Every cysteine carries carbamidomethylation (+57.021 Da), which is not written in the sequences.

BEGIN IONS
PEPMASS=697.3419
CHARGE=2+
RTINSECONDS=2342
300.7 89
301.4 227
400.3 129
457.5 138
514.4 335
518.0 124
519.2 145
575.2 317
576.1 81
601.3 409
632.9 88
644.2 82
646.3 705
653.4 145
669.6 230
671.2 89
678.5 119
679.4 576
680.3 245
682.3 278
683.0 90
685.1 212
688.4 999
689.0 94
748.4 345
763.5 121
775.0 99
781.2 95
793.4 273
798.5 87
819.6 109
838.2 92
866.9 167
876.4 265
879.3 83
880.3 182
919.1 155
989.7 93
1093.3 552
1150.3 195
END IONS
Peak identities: 400.3 y4 | 457.5 y5 +G | 514.4 y6 +G | 601.3 y7 +S | 748.4 y8 +F | 819.6 y9 +A | 876.4 y10 +G | 989.7 y11 +L | 518.0 b4 | 575.2 b5 +G | 646.3 b6 +A | 793.4 b7 +F | 880.3 b8 +S | 1093.3 b11 +GGV | 1150.3 b12 +G | 301.4 y3 or y7^2 | 688.4 parent-H2O^2 | 576.1 b5 iso1
Sequence: [Formyl]-QTM[Oxidation]LGAFSGGVGPK
Est. probability: 0.90
Close rivals: none
Share of listed intensity explained: 62%
Bonds covered: 10 of 13
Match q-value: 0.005
Neutral mass: 1392.669 Da
Order not shown by the fragments: Q1-M3, P13-K14

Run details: This sample is of Verticillium longisporum origin. Sample conditions: strain: Vl43; material: culture supernatant (exoproteome); medium: simulated xylem medium; time: 4 days in test medium after 4 days pre-culture. The sample was digested using trypsin. Spectra were recorded on LTQ Orbitrap Velos using CID fragmentation. Fragments were measured at unit resolution, so match them within 0.5 m/z.